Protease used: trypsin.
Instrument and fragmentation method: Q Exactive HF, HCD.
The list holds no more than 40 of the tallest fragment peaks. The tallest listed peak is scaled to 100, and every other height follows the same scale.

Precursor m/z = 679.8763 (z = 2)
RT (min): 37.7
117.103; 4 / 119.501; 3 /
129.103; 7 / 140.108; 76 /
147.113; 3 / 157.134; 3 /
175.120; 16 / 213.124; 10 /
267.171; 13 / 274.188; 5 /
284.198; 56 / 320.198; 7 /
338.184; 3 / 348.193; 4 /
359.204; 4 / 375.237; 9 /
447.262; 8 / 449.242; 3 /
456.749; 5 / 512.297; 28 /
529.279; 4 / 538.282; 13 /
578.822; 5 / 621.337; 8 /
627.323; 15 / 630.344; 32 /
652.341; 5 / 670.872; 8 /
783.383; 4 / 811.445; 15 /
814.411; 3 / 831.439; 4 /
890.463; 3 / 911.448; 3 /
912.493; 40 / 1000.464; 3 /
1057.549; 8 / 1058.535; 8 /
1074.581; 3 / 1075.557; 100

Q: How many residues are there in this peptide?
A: Its length is 10 residues.

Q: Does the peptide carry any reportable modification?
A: Yes, modified as follows: propionylation on K2 and propionylation on K5.

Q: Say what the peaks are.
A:
y1: 175.120
b2-NH3: 267.171
y2: 274.188
b2: 284.198
internal K[Propionyl]Y-CO: 320.198
internal HTV: 338.184
internal K[Propionyl]Y: 348.193
y3: 375.237
b3: 447.262
internal K[Propionyl]YT: 449.242
y7++: 456.749
y4: 512.297
y8-H2O++: 529.279
y8++: 538.282
y9-H2O++: 621.337
y5: 627.323
y9++: 630.344
prec-H2O++: 670.872
y6: 811.445
y7: 912.493
y8-H2O: 1057.549
y8-NH3: 1058.535
y8: 1075.557

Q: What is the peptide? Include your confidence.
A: VK[Propionyl]YTK[Propionyl]DHTVR
Chance of being right: 0.90